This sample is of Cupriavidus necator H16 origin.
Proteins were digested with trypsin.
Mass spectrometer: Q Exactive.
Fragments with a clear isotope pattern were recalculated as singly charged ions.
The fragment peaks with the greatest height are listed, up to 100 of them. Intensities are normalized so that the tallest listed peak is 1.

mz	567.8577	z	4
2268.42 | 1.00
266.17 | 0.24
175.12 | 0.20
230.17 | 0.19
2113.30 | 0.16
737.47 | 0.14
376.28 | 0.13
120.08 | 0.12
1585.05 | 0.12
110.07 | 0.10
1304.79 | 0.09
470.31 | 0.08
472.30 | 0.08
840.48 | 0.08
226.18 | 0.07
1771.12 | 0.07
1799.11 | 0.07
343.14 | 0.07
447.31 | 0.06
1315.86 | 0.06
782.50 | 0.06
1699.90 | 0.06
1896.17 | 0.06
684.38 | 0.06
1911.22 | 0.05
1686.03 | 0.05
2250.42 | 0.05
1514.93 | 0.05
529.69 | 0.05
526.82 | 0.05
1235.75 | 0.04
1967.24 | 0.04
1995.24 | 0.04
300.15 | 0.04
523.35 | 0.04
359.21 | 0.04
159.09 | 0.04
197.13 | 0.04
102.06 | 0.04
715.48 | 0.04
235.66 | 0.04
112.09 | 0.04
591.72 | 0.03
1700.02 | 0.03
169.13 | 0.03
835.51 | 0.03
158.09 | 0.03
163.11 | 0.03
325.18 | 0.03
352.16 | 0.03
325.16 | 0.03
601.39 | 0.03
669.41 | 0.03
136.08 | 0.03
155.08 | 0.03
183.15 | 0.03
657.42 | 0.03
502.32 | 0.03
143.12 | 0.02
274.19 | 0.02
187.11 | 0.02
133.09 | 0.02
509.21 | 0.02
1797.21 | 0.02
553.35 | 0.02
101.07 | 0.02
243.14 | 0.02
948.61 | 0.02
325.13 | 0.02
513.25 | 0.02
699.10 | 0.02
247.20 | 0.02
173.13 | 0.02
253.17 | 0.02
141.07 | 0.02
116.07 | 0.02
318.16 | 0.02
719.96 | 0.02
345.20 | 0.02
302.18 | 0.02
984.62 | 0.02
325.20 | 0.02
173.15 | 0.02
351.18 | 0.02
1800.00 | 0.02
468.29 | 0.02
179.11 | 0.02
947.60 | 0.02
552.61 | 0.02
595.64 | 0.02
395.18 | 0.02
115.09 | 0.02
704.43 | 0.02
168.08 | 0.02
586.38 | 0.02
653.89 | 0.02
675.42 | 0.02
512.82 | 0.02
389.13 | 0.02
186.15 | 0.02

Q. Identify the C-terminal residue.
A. It is arginine (R).

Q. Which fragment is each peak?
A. y1 = 175.12, y2 = 274.19, y4 = 470.31, y4++ = 235.66, y7 = 737.47, y9 = 947.60, y12 = 1315.86, y14 = 1585.05, b1 = 359.21, b2 = 472.30, b4 = 684.38, b5 = 840.48, b7++ = 526.82, b13 = 1686.03, b14 = 1799.11, b15 = 1896.17, b16 = 1995.24, y1-NH3 = 158.09, b9-NH3 = 1304.79, b11-NH3 = 1514.93, a14 = 1771.12, a16 = 1967.24, prec = 2268.42, immonium E = 102.06, immonium R-NH3 = 112.09, intact tag = 230.17, y9 isotope = 948.61

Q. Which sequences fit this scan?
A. [TMT6plex]-ELPDRIVLRPLPGLPVVR
Confidence: 99%

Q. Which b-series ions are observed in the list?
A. b1, b2, b4, b5, b7, b13, b14, b15 and b16.

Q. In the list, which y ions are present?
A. y1, y2, y4, y7, y9, y12 and y14.

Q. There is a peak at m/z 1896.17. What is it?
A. m/z 1896.17 corresponds to b15, i.e. the first 15 residues (ELPDRIVLRPLPGLP), charge 1+.